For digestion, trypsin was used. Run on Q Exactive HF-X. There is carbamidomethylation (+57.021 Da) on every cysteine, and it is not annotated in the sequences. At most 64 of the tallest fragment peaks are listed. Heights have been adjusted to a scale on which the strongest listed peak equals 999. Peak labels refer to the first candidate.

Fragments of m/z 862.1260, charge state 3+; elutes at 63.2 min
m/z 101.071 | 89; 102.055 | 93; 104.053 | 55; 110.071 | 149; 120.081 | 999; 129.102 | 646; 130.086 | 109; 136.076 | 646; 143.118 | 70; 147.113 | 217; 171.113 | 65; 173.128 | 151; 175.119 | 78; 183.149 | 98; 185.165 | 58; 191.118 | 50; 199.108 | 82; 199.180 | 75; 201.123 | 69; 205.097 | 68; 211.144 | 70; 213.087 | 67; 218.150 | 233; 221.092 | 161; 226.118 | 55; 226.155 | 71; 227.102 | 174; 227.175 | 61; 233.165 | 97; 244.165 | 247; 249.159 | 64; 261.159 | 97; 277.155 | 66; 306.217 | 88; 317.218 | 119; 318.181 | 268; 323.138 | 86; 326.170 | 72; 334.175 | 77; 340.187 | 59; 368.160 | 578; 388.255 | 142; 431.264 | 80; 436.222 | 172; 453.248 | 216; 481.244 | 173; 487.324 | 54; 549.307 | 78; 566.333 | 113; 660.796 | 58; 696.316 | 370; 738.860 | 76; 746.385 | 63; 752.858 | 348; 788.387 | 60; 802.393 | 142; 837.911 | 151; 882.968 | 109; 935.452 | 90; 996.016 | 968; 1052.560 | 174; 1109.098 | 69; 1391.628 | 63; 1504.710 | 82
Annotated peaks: y1 = 147.113; y2 = 218.150; y3 = 317.218; y4 = 388.255; y5 = 487.324; y5(2+) = 244.165; y16(2+) = 882.968; y18(2+) = 996.016; y19(2+) = 1052.560; y20(2+) = 1109.098; b2 = 221.092; b3 = 368.160; b4 = 481.244; y1-18 = 129.102; y1-17 = 130.086; y2-17 = 201.123; a4 = 453.248; int. VA-28 = 143.118; int. VA = 171.113; int. LP-28 = 183.149; int. PT = 199.108; int. LL-28 = 199.180; int. GF = 205.097; int. LP = 211.144; int. PE = 227.102; int. LL = 227.175; int. FL-28 = 233.165; int. YI-28 = 249.159; int. FL = 261.159; int. YI = 277.155; int. GFL = 318.181; int. LPE = 340.187; int. GFLL = 431.264; int. PESYIR = 746.385; imm(E) = 102.055; imm(F) = 120.081; imm(Y) = 136.076
Potential peptides:
#1 YGFLLPESYIRPTCSEALVAVAK [0.90]
Calculated mass: 2583.3407 Da | Precursor error: +6.0 ppm